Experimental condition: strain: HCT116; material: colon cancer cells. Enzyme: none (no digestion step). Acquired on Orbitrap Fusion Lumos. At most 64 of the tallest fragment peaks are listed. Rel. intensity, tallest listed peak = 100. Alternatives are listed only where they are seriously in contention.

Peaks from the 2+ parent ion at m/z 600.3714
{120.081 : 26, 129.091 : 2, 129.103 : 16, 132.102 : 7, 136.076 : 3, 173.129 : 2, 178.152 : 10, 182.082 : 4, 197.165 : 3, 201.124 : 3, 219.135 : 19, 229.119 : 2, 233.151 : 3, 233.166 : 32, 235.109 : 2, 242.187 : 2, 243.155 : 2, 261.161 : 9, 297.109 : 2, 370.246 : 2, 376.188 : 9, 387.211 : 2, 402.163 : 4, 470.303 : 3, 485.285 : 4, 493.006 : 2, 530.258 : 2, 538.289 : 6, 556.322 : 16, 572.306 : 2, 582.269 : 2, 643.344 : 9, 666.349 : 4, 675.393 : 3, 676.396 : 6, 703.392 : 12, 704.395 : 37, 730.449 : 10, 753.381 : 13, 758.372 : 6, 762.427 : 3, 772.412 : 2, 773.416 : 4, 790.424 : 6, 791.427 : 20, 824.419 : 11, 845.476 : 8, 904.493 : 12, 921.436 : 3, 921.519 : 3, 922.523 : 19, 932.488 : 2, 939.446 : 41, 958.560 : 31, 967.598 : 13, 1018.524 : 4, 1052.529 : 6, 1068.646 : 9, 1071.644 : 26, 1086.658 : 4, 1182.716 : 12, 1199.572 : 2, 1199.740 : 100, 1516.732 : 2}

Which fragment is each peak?
132.102 y_1
233.151 y_2
730.449 y_6
845.476 y_7
958.560 y_8
1071.644 y_9
242.187 b_2
470.303 b_4
967.598 b_8
1068.646 b_9
1199.740 parent

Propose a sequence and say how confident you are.
KLLDERLVTL (99%)
Probable second peptide in the scan: FLDASGAKLDY, charge 2, m/z 600.30; its peaks: y_1 182.082, b_2 261.161, y_2 297.109, b_3 376.188, y_4 538.289, y_6 666.349, y_7 753.381, y_8 824.419, y_9 939.446, b_10 1018.524, y_10 1052.529